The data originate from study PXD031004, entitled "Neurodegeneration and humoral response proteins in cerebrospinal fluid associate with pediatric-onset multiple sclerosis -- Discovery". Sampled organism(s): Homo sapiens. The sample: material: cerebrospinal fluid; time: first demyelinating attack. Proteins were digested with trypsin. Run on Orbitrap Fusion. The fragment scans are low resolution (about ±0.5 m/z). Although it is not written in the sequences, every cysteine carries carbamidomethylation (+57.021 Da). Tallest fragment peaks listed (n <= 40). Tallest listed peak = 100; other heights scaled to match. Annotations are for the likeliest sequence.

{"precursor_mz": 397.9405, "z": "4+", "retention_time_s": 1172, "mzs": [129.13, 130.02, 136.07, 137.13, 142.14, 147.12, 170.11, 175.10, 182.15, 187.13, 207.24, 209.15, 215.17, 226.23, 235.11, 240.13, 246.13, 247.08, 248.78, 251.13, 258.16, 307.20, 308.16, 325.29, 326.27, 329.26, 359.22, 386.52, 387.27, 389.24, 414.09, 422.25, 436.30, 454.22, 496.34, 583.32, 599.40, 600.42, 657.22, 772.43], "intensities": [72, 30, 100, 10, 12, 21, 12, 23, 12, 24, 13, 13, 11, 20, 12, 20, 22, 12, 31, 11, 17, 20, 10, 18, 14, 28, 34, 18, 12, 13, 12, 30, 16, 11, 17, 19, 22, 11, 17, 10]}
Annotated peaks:
- 147.12: y1
- 175.10: y3++
- 496.34: y4
- 248.78: y4++
- 583.32: y5
- 422.25: y7++
- 129.13: y1-H2O
- 136.07: Imm-Y
Interpretation: KLEMEDYPSFMAK
Match probability: 90%
Error: +1.0 ppm | Share of listed intensity explained: 38% | Bond coverage: 5 of 12 | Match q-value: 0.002 | Species: Homo sapiens | Neutral mass: 1587.733 Da | Order not fixed by the main ion series: K1-D6, Y7-P8, M11-A12